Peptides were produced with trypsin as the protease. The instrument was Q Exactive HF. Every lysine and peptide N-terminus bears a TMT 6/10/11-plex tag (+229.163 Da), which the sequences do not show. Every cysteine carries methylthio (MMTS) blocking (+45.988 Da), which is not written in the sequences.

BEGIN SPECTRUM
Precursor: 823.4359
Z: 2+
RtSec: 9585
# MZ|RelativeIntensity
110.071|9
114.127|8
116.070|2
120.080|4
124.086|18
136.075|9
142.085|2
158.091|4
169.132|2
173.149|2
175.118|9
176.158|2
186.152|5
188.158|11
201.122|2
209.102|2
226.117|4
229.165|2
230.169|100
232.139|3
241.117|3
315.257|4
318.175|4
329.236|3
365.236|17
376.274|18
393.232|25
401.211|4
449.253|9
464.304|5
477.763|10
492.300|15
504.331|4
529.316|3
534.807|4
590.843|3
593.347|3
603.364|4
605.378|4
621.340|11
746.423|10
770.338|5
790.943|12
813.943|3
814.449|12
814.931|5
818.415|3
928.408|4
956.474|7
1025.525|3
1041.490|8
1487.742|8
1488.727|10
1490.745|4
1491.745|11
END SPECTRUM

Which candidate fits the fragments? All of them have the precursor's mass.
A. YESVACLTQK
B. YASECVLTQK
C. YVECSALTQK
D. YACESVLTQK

C, which is YVECSALTQK.

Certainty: 0.99
Fragment ions: imm(Y) (136.075) | cleaved tag (230.169) | a1 (365.236) | y1 (376.274) | b1 (393.232) | a2 (464.304) | b2 (492.300) | y2 (504.331) | a3 (593.347) | y3 (605.378) | b3 (621.340) | b4 (770.338) | b6 (928.408) | y7 (1025.525) | b7 (1041.490)